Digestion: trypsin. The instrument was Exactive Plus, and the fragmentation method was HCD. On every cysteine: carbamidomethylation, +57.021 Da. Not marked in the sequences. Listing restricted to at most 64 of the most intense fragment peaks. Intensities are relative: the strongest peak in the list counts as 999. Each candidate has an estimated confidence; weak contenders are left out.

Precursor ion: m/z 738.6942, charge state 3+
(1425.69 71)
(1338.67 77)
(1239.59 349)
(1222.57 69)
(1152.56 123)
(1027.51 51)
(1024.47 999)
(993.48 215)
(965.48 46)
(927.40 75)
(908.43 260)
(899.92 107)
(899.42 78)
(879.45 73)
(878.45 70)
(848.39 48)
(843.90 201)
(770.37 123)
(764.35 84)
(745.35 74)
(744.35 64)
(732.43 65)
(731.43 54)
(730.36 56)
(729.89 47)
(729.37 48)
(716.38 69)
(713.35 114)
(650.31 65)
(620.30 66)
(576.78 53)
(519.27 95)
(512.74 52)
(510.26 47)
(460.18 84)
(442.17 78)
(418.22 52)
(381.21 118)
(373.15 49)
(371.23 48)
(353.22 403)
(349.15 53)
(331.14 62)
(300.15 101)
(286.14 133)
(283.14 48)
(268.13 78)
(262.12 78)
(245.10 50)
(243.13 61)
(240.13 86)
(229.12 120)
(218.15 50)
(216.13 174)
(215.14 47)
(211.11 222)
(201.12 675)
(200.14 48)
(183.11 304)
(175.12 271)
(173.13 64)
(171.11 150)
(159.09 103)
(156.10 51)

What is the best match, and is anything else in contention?
1) EVGIEFNSVSKPYNMTGWR (very high)

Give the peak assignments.
y8 at 1024.47 | a2 at 201.12 | y10 at 1239.59 | y1 at 175.12 | y15^2+ at 908.43 | b2-H2O at 211.11 | y17^2+ at 993.48 | y14^2+ at 843.90 | int SK at 216.13 | int GI at 171.11 | b3 at 286.14 | y13^2+ at 770.37 | y9 at 1152.56 | b2 at 229.12 | b4-H2O at 381.21 | y12^2+ at 713.35 | y15-NH3^2+ at 899.92 | immonium W at 159.09 | int GIE at 300.15 | y4 at 519.27 | y6 at 764.35 | y15-H2O^2+ at 899.42 | int FN at 262.12 | b3-H2O at 268.13 | y11 at 1338.67 | y12 at 1425.69 | y10-NH3 at 1222.57 | y10^2+ at 620.30 | y5 at 650.31 | int FNS-H2O at 331.14 | int IE at 243.13 | y9^2+ at 576.78 | int FNS at 349.15 | y3 at 418.22 | y8^2+ at 512.74 | b5-H2O at 510.26 | int IE-CO at 215.14

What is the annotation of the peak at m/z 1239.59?
m/z 1239.59 represents y10, namely the last 10 residues (SKPYNMTGWR), charge 1+.

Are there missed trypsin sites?
Count: 0.